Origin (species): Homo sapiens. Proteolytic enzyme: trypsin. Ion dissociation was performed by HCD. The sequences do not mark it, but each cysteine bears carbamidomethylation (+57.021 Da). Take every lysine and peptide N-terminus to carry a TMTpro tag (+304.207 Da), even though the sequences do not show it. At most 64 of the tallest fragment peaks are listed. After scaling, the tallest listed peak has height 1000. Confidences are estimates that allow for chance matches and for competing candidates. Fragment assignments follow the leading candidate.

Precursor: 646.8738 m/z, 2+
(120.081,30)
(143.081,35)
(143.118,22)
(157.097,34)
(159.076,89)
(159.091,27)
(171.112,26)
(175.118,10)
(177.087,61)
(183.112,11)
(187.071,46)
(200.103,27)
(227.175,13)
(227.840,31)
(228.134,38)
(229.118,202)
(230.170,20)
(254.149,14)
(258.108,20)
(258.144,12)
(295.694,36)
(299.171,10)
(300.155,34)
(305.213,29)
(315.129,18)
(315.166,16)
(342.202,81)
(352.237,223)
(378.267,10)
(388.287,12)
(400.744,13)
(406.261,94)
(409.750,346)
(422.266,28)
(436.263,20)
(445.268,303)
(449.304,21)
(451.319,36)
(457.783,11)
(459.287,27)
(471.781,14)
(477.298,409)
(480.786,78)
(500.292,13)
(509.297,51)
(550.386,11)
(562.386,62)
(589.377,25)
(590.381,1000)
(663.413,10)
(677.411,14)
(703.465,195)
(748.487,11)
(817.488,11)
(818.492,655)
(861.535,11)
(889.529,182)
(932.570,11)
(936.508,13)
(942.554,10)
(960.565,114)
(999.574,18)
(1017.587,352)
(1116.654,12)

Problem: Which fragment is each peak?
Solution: 177.087 (y2); 406.261 (b1); 477.298 (b2); 590.381 (b3); 703.465 (b4); 818.492 (b5); 889.529 (b6); 960.565 (b7); 1017.587 (b8); 1116.654 (b9); 159.076 (y2-H2O); 258.144 (y3-H2O); 315.166 (y4-H2O); 459.287 (b2-H2O); 942.554 (b7-H2O); 999.574 (b8-H2O); 378.267 (a1); 449.304 (a2); 562.386 (a3); 861.535 (a6); 932.570 (a7); 143.081 (int(AA)); 143.118 (int(VA-CO)); 157.097 (int(GV)); 171.112 (int(VA)); 187.071 (int(DA)); 200.103 (int(AAG)); 227.175 (int(LL)); 228.134 (int(AGV)); 229.118 (int(LD)); 258.108 (int(DAA)); 299.171 (int(AAGV)); 300.155 (int(LDA)); 315.129 (int(DAAG)); 342.202 (int(LLD)); 305.213 (cleaved tag)

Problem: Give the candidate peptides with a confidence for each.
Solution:
1) TALLDAAGVAS [99%]

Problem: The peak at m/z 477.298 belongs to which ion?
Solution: m/z 477.298 is identified as b2, representing the first 2 residues (TA), charge 1+.